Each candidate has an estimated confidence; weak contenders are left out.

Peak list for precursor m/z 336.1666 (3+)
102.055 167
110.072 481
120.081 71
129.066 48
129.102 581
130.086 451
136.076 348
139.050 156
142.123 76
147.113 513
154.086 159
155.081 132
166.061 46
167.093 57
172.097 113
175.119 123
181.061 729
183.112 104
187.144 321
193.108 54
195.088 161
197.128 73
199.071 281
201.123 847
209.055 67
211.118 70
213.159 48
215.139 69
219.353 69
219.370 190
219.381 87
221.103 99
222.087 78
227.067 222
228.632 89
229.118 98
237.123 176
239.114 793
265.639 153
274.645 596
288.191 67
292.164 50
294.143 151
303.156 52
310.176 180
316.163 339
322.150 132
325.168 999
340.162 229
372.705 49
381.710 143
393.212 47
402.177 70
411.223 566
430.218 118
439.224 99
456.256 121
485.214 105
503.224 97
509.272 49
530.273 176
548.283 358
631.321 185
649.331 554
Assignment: EDITHTYK (confidence 0.99)
Monoisotopic mass: 1005.4767 Da
Precursor mass error: +1.2 ppm
Matched intensity: 74%
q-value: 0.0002
Source protein: Protein-glutamine gamma-glutamyltransferase 2 (TGM2, P21980)
Measured neutral mass: 1005.478 Da
Stretches of unproven order: none
Fragment annotation: a1 at 102.06; H immonium at 110.07; y1-H2O at 129.10; y1-NH3 at 130.09; Y immonium at 136.08; y1 at 147.11; int IT-CO at 187.14; int IT-H2O at 197.13; int DI-CO at 201.12; int TH-CO at 211.12; int IT at 215.14; int TH-H2O at 221.10; b2-H2O at 227.07; int DI at 229.12; int TH at 239.11; y4-H2O++ at 265.64; y4++ at 274.65; y2-H2O at 292.16; y2 at 310.18; y5-H2O++ at 316.16; int THT-H2O at 322.15; y5++ at 325.17; int THT at 340.16; y6-H2O++ at 372.71; y6++ at 381.71; y3-H2O at 393.21; int HTY at 402.18; y3 at 411.22; y7-H2O++ at 430.22; y7++ at 439.22; int THTY at 503.22; y4-H2O at 530.27; y4 at 548.28; y5-H2O at 631.32; y5 at 649.33

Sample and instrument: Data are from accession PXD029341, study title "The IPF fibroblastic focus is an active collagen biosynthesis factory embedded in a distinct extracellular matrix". The sample comes from Homo sapiens. Conditions of this sample: material: lung tissue, laser capture microdissected; clinical group: idiopathic pulmonary fibrosis. The digest was prepared with trypsin. Spectra were recorded on Q Exactive HF using HCD fragmentation.